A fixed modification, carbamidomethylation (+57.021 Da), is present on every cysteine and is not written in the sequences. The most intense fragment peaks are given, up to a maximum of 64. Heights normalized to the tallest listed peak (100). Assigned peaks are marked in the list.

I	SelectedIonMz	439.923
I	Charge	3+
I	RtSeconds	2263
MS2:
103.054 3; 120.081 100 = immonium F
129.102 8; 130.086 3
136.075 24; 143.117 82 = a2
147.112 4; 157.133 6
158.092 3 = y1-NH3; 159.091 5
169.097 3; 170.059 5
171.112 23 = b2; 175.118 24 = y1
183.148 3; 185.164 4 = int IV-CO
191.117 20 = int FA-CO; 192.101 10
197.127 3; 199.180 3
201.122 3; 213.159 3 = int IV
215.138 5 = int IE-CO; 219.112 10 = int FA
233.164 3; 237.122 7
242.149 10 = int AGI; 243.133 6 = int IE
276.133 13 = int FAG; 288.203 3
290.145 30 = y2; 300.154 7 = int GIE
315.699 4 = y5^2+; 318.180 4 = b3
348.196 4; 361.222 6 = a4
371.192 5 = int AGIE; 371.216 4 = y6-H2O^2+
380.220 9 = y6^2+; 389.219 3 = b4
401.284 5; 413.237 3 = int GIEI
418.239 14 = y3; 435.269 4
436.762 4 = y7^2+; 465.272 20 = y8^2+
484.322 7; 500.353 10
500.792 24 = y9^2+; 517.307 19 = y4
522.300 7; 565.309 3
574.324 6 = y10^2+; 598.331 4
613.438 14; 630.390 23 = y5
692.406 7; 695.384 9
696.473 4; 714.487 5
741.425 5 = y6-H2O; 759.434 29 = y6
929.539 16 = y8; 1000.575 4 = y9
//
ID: GLFAGIEIVKDR, probability 0.99
Elemental formula: C60H100N16O17; Explained intensity: 75%; Backbone bonds with an ion: 10 of 11; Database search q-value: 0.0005; Residues the ladder does not order: G1-L2

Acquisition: The sample: organism: Homo sapiens; material: ancient dental calculus; protein fraction: insoluble (GuHCl). Digestion enzyme: trypsin.